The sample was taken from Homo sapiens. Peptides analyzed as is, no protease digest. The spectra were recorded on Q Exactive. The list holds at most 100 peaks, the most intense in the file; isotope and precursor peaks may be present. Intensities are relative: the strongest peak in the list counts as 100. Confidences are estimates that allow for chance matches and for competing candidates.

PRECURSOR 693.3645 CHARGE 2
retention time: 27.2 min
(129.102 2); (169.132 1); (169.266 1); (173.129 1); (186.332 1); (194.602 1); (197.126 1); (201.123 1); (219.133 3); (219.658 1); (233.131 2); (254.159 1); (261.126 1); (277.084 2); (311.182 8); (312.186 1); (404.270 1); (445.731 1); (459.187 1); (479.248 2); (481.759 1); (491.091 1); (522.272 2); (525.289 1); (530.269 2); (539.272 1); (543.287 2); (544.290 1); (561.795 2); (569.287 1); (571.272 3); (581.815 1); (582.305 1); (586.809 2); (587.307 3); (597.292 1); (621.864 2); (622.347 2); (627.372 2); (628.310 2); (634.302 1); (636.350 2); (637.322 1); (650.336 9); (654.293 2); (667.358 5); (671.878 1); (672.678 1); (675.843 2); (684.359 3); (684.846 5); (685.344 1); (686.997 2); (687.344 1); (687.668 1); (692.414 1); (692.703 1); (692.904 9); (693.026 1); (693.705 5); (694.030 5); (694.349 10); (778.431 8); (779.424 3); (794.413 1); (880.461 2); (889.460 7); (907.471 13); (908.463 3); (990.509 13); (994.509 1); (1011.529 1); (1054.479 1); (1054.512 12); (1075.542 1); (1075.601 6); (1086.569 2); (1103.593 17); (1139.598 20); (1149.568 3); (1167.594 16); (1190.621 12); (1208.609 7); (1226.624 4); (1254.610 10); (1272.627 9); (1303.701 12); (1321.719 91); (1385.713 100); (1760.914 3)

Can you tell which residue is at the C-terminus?
Leucine or isoleucine (L/I)

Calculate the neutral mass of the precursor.
With 1.00728 as the proton mass, (m/z − 1.00728) × 2 = 1384.714 Da.

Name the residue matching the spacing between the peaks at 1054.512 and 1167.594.
For a gap of 113.082, the match is leucine or isoleucine (L/I), with residue mass 113.084.

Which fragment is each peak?
201.123 y2-H2O, 219.133 y2, 311.182 b3, 312.186 b3 iso1, 445.731 b8-NH3++, 479.248 y4, 522.272 b5, 650.336 b6, 684.359 parent-H2O++, 684.846 parent-NH3++, 685.344 parent-NH3++ iso1, 778.431 b7, 889.460 b8-H2O, 907.471 b8, 990.509 b9-CH4SO, 1054.512 b9, 1075.542 y9, 1103.593 b10-CH4SO, 1139.598 a10, 1149.568 b10-H2O, 1167.594 b10, 1190.621 b11-CH4SO, 1226.624 a11, 1254.610 b11, 1385.713 parent

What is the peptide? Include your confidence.
GPRPNQKEM[Oxidation]LSL, probability 99%

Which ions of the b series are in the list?
b3, b5, b6, b7, b8, b9, b10 and b11.

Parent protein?
Lipopolysaccharide-responsive and beige-like anchor protein (LRBA, P50851), residues 643 to 654.